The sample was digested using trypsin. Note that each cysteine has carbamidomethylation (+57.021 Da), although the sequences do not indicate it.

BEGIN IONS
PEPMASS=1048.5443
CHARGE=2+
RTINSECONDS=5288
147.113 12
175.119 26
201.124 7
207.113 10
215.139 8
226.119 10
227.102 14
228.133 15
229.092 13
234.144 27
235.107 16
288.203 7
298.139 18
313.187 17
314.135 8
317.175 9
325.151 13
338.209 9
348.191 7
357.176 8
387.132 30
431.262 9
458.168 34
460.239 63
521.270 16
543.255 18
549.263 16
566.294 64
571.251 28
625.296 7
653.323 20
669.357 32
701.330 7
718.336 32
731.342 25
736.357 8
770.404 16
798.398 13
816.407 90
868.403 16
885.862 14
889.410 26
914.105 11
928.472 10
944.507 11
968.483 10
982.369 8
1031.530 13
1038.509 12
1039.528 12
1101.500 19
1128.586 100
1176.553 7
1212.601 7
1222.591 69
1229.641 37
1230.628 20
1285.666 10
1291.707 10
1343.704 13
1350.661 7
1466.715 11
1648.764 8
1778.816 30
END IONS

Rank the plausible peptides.
[-17.0265]-QLLNNSTITPSKPSATPESK - 0.99

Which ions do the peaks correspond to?
1128.586 is y11; 816.407 is y8; 566.294 is b5; 460.239 is y4; 1229.641 is y12; 234.144 is y2; 653.323 is b6; 313.187 is int(PSK); 549.263 is b5-NH3; 228.133 is int(LN); 227.102 is int(PE); 798.398 is y8-H2O; 229.092 is int(NN); 1031.530 is y10; 1039.528 is prec-H2O++; 147.113 is y1; 944.507 is y9; 207.113 is b2-H2O; 338.209 is b3; 736.357 is b7-H2O; 357.176 is int(PSAT); 314.135 is int(PES); 215.139 is int(TI); 1212.601 is y12-NH3